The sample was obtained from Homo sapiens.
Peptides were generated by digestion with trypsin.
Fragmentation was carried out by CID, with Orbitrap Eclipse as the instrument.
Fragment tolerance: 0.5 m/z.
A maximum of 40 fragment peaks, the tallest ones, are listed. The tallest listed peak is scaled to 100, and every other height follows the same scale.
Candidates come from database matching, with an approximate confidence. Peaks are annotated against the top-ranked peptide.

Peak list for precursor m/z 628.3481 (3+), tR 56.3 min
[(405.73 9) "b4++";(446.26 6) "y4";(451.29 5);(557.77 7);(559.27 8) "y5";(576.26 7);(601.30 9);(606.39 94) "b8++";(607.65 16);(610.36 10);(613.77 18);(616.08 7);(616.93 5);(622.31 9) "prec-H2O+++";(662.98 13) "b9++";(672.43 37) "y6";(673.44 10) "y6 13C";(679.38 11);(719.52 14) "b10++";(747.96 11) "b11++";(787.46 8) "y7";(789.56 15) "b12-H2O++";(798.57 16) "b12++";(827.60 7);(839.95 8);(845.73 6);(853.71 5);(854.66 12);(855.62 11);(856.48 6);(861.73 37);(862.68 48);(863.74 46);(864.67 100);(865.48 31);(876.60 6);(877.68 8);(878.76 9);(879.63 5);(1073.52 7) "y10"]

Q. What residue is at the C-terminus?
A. It is arginine (R).

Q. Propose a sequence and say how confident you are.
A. (tmtpro)-GRYEASQDLLGTLR
Match confidence: 0.99
Could also be: none found

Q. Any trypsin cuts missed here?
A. 1: after R2.

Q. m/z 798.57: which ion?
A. The ion b12++ accounts for m/z 798.57: the first 12 residues (GRYEASQDLLGT), charge 2+.

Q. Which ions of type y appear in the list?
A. y4, y5, y6, y7 and y10.

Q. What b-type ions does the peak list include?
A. b4, b8, b9, b10, b11 and b12.